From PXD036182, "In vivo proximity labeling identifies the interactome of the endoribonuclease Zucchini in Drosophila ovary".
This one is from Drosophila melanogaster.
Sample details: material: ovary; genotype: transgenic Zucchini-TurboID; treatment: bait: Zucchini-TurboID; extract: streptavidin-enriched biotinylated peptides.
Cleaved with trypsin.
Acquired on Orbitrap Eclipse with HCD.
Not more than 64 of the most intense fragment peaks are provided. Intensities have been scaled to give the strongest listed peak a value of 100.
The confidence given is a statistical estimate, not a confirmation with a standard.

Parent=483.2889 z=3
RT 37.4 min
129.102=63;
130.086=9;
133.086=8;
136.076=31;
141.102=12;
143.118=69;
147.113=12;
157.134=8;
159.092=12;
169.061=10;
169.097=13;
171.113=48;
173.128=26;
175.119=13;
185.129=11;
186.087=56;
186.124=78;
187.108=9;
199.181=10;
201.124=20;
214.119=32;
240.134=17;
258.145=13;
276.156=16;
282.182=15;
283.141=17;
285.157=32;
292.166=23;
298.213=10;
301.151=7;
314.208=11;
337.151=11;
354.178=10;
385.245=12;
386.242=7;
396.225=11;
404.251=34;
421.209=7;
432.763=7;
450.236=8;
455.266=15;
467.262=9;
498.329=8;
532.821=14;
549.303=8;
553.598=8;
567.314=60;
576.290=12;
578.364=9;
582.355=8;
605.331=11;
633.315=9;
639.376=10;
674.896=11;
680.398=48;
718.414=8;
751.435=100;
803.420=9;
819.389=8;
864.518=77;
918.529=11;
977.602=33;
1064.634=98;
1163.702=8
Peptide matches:
* VANVSLLALYKEK, probability 99%
Formula: C67H114N16O19
Precursor error: +0.2 ppm
Explained intensity: 82%
Cleavages seen: 12 of 12
Protein match: Small ribosomal subunit protein uS12 (RpS23, Q8T3U2)
Residues: 125-137
Organism: Drosophila melanogaster
Observed mass: 1446.845 Da
Stretches of unproven order: none
Annotated peaks:
ion	m/z
y1	147.113
y2	276.156
y3	404.251
y4	567.314
y5	680.398
y6	751.435
y7	864.518
y7^2	432.763
y8	977.602
y9	1064.634
y9^2	532.821
y10	1163.702
y10^2	582.355
y11^2	639.376
y12^2	674.896
b2	171.113
b3	285.157
y1-18	129.102
y1-17	130.086
y2-18	258.145
y3-18	386.242
y4-18	549.303
a2	143.118
LA-28 internal	157.134
VS-18 internal	169.097
SL-28 internal	173.128
LA internal	185.129
AN internal	186.087
NV-28 internal	186.124
VS internal	187.108
SL internal	201.124
NV internal	214.119
NVS-18 internal	283.141
YK internal	292.166
LLA internal	298.213
NVS internal	301.151
SLL internal	314.208
SLLA internal	385.245
YKE internal	421.209
imm(Y)	136.076